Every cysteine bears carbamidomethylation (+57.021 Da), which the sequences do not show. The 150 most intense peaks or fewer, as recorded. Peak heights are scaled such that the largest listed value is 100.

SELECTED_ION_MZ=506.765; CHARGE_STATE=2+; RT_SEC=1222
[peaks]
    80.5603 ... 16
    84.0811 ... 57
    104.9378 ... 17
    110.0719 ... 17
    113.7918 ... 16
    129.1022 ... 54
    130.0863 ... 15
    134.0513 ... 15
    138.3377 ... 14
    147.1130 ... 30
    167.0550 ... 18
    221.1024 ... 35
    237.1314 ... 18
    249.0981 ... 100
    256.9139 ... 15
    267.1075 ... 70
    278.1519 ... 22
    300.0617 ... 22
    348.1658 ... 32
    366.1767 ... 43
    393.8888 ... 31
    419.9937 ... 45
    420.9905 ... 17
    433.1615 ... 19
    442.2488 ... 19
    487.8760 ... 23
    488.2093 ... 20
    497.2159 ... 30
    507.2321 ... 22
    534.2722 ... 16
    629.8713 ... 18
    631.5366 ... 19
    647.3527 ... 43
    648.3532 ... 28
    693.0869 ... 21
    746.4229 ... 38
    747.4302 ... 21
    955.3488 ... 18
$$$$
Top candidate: EHVIQQMK (high, 99%)
Theoretical neutral mass: 1011.5172 Da
Explained intensity: 56%
Bond coverage: 6 of 7
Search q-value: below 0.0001
Organism: Bacillus atrophaeus
Neutral mass: 1011.515 Da
Residues whose order the peaks leave open: none
Assigned peaks:
- y1+, 147.1130
- y2+, 278.1519
- y4+, 534.2722
- y5+, 647.3527
- y6+, 746.4229
- y7++, 442.2488
- b2+, 267.1075
- b3+, 366.1767
- y1-H2O+, 129.1022
- y1-NH3+, 130.0863
- b2-H2O+, 249.0981
- b3-H2O+, 348.1658
- K-NH3 immonium, 84.0811
- H immonium, 110.0719
- y5+ isotope, 648.3532
- y6+ isotope, 747.4302

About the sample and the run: Sample from Bacillus atrophaeus ATCC 9372. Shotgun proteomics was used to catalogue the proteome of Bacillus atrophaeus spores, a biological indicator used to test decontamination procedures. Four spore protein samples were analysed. The sample: strain: ATCC 9372; material: spores; extract: SDS-PAGE single band, trypsin digest. The peptides result from digestion with trypsin. Instrument used: Q Exactive HF.